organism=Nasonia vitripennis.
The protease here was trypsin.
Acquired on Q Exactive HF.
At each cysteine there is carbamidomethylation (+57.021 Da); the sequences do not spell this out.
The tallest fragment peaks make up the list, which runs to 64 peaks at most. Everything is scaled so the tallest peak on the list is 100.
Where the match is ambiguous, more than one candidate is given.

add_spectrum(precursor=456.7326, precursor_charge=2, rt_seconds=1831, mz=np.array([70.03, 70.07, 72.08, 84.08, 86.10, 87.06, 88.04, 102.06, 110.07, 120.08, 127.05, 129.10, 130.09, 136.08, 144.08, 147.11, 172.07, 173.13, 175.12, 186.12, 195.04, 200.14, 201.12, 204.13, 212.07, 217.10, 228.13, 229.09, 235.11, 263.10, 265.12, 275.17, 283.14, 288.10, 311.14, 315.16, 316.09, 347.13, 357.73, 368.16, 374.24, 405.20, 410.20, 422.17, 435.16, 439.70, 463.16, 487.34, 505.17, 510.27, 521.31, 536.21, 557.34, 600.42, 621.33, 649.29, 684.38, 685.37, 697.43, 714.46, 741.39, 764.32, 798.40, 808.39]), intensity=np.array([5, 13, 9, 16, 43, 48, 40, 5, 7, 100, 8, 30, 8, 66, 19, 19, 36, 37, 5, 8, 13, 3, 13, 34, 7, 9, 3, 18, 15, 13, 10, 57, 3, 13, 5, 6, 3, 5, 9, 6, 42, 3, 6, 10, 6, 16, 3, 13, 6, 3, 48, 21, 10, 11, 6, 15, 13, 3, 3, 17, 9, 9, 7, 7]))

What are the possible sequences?
NGGYFVAGK
Conf.: almost certain

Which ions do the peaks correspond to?
120.08 immonium F; 136.08 immonium Y; 275.17 y3; 521.31 y5; 87.06 a1; 374.24 y4; 172.07 b2; 204.13 y2; 129.10 y1-H2O; 144.08 a2; 147.11 y1; 229.09 b3; 84.08 immonium K-NH3; 684.38 y6; 72.08 immonium V; 741.39 y7; 186.12 y2-H2O; 130.09 y1-NH3; 212.07 b3-NH3; 368.16 internal-GYF; 228.13 internal-VAG

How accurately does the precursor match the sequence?
m/z (calc) = 456.7323; error = +0.6 ppm.

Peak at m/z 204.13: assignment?
The signal at m/z 204.13 corresponds to y2, namely the last 2 residues (GK), charge 1+.

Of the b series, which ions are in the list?
b2 and b3.

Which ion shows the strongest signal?
That peak, m/z 120.08, is immonium F: the immonium ion of phenylalanine.